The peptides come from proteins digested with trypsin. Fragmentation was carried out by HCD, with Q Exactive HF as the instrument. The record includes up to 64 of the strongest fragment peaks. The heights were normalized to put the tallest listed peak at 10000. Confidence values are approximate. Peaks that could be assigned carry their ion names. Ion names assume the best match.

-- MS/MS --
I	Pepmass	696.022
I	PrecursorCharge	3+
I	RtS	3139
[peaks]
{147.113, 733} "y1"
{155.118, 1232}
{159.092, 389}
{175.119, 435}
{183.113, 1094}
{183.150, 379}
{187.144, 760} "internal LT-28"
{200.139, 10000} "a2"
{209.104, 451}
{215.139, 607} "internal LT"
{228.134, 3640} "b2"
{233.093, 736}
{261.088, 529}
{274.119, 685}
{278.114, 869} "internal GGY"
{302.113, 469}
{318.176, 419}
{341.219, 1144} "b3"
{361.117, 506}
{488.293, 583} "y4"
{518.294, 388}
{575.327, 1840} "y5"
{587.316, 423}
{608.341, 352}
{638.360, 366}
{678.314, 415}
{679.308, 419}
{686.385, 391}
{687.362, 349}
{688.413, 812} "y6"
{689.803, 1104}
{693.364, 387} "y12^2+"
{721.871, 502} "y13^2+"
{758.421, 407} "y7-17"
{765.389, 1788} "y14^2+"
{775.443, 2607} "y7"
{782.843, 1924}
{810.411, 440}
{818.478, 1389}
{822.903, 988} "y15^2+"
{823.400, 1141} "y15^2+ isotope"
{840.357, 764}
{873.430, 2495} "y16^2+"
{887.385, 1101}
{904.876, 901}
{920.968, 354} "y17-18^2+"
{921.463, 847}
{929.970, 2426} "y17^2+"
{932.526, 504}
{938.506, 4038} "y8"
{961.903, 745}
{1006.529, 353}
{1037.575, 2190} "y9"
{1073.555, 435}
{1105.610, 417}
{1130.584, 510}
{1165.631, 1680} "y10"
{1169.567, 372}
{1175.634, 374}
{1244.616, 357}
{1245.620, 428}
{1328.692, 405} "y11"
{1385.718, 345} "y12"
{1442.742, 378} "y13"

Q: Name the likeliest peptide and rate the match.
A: NILTDSGGYQVYSLSANRK (0.99)